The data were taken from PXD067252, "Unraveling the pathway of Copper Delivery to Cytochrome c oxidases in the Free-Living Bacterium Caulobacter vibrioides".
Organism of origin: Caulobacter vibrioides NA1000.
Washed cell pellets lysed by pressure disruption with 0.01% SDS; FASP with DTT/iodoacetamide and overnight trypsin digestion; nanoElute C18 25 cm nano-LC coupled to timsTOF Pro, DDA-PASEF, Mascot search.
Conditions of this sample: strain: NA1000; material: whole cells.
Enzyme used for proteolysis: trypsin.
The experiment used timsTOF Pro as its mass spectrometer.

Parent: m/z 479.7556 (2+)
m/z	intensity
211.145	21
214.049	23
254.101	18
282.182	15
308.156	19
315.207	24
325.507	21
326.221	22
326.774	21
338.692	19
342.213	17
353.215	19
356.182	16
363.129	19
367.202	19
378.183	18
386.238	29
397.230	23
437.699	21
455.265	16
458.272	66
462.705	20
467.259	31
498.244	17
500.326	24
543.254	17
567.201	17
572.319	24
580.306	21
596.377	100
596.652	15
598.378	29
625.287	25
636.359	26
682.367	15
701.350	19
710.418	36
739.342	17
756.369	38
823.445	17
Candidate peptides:
* TM[Oxidation]NPIAAPK (prob. 0.99)
Molecular formula: C41H71N11O13S
Theoretical neutral mass: 957.4954 Da
Error: +1.3 ppm
Bond coverage: 4 of 8
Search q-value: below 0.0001
From protein: Biotin carboxyl carrier protein of acetyl-CoA carboxylase (CCNA_01960, A0A0H3C9I8)
Protein's organism: Caulobacter vibrioides
Precursor neutral mass: 957.497 Da
Residues the ladder does not order: T1-M2, P4-I5, A7-K9
What each peak is:
int(PIA) 282.182
y(3)+ 315.207
int(PIAA) 353.215
b(3)+ 363.129
y(4)+ 386.238
b(6)-CH4SO+ 580.306
y(6)+ 596.377
y(7)+ 710.418